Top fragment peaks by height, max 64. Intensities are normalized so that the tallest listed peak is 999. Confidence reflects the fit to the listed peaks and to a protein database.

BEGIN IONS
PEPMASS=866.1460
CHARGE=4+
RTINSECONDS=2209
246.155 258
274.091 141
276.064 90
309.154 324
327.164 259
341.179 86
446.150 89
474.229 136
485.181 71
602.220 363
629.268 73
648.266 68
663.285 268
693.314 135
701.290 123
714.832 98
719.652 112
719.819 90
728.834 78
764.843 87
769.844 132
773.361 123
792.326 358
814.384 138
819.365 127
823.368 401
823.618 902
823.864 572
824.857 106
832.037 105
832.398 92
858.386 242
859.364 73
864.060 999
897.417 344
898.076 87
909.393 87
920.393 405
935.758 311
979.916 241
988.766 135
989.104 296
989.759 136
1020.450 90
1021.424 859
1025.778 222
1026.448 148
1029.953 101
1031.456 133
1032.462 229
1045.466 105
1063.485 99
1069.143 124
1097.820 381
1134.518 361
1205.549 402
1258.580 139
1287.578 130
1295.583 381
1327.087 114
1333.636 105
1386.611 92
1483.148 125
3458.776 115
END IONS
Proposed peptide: AVPTQC[+57.0215]DVPPNSRFDC[+57.0215]APDKAITQEQC[+57.0215]EAR isolated at M+1
Certainty: favoured, 65%
Alternative assignments: AVPTQ[+0.9840]C[+57.0215]DVPPNSRFDC[+57.0215]APDKAITQEQC[+57.0215]EAR (outside chance, 20%)
Neutral mass: 3460.555 Da (M+1 peak)
Matched peaks (best match):
  246.16 y2
  309.15 PPN internal
  327.16 PTQ internal
  341.18 PDK internal
  602.22 PTQC[+57.0215]D internal
  663.29 y5
  701.29 PTQC[+57.0215]DV internal
  764.84 y13-NH3²⁺
  773.36 y13²⁺
  792.33 y6
  823.37 y28⁴⁺
  823.62 y28⁴⁺ M+1
  823.86 y28⁴⁺ M+2
  864.06 y22³⁺
  920.39 y7
  988.77 y25³⁺
  989.10 y25³⁺ M+1
  1021.42 y8
  1031.46 y26³⁺
  1134.52 y9
  1205.55 y10
  1295.58 y22²⁺
  1333.64 y11

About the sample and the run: The sample comes from Homo sapiens. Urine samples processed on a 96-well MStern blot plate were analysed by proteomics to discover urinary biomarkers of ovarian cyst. Recorded for this sample: material: urine; method: MStern blot, Q Exactive, 75 min gradient, DDA. The peptides result from digestion with trypsin. The spectra were recorded with HCD fragmentation.